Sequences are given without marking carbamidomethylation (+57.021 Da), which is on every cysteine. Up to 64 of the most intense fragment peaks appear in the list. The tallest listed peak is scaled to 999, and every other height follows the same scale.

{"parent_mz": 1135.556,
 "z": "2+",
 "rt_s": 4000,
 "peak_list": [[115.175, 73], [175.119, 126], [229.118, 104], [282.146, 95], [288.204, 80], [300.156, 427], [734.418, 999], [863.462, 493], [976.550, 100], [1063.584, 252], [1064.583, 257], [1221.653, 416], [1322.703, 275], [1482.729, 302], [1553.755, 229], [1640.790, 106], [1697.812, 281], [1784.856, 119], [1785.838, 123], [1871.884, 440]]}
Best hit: EVAVSSGSACTSASLEPSYVLR
Confidence in the match: 99%
Formula: C95H156N26O36S; Calculated monoisotopic mass: 2269.0896 Da; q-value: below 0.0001; Protein match: cysteine desulfurase (LOC101247277, A0A3Q7FAS8); Position in protein: 370-391; Species: Solanum lycopersicum; Measured neutral mass: 2269.097 Da; Order taken from the database: E1-V2, S12-A13, P17-V20
Marked peaks: y1 at 175.12, y2 at 288.20, y6 at 734.42, y7 at 863.46, y8 at 976.55, y9 at 1063.58, y11 at 1221.65, y12 at 1322.70, y13 at 1482.73, y14 at 1553.76, y15 at 1640.79, y16 at 1697.81, y17 at 1784.86, y18 at 1871.88, b2 at 229.12, b3 at 300.16, b3-H2O at 282.15, y9 isotope at 1064.58

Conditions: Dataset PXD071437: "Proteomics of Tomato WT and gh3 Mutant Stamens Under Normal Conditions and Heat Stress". Sampled organism(s): Solanum lycopersicum. Sample conditions: strain: Micro-Tom; material: stamens from 10 mm floral buds. Proteolysis: trypsin. Measurements were performed with Q Exactive as the instrument.